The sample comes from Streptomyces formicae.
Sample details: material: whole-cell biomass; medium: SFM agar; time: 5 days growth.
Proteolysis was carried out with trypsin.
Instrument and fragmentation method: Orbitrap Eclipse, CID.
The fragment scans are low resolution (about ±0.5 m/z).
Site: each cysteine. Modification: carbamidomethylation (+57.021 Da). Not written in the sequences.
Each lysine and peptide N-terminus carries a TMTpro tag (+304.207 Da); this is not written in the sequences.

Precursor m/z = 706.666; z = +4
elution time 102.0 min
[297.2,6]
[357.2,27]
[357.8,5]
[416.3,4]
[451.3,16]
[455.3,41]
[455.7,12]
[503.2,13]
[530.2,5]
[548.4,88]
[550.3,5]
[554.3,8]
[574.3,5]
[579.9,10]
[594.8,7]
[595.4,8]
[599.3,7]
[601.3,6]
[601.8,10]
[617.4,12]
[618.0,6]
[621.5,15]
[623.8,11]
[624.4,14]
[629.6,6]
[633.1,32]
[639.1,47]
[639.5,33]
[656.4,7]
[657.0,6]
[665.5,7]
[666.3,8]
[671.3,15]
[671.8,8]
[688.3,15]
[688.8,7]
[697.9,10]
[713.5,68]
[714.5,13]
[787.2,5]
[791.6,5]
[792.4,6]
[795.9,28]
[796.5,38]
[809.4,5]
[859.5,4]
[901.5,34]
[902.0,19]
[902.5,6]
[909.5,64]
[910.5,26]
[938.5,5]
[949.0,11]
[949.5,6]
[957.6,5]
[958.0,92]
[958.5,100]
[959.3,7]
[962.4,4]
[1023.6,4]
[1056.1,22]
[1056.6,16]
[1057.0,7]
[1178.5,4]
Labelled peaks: {"y3-H2O or y7²⁺": 357.2, "y9²⁺": 455.3, "y5": 503.2, "b8²⁺": 554.3, "b3": 574.3, "y6-NH3": 599.3, "y13²⁺": 617.4, "y7": 713.5, "y7 13C": 714.5, "b12²⁺": 795.9, "y16²⁺": 809.4, "b15²⁺": 901.5, "y9": 909.5, "y9 13C": 910.5, "b16-H2O²⁺": 949.0, "b6": 949.5, "b16²⁺": 958.5, "b18²⁺": 1056.1}
Proposed sequence: LGVLDFGTVDRLPGGLPVPIGASLR
Confidence: very likely, 90%
Modifications: only the fixed ones | Calculated mass: 2822.6343 Da | Intensity explained: 43% | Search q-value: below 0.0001 | Source protein: Ubiquinone biosynthesis monooxygenase UbiB (KY5_5313c, A0A291QF47) | Protein positions: 299-323 | Species: Streptomyces formicae | Observed mass: 2822.635 Da | Order not shown by the fragments: L1-V3, L4-F6, G7-T8, D10-L12, P13-G15, P17-V18, P19-I20, G21-R25